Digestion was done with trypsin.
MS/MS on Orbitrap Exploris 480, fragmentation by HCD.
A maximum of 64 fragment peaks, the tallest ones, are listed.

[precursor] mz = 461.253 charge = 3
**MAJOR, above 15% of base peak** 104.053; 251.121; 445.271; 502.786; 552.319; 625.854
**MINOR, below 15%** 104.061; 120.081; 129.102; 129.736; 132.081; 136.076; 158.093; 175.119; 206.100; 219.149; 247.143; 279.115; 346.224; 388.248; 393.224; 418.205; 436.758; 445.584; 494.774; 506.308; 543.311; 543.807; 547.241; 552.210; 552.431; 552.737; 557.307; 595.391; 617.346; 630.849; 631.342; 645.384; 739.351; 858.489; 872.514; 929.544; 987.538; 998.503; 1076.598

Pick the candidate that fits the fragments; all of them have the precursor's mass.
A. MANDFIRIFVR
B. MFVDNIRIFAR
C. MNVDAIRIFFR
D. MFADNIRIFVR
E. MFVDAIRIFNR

Option B, MFVDNIRIFAR.

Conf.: 99%
Ion assignments:
mz,ion
175.119,y1
393.224,y3
506.308,y4
388.248,y6 2+
445.271,y7 2+
502.786,y8 2+
552.319,y9 2+
625.854,y10 2+
279.115,b2
158.093,y1-NH3
645.384,y5-NH3
872.514,y7-NH3
436.758,y7-NH3 2+
987.538,y8-NH3
543.311,y9-H2O 2+
543.807,y9-NH3 2+
617.346,y10-NH3 2+
251.121,a2
219.149,FV-CO internal
247.143,FV internal
104.053,Imm-M
120.081,Imm-F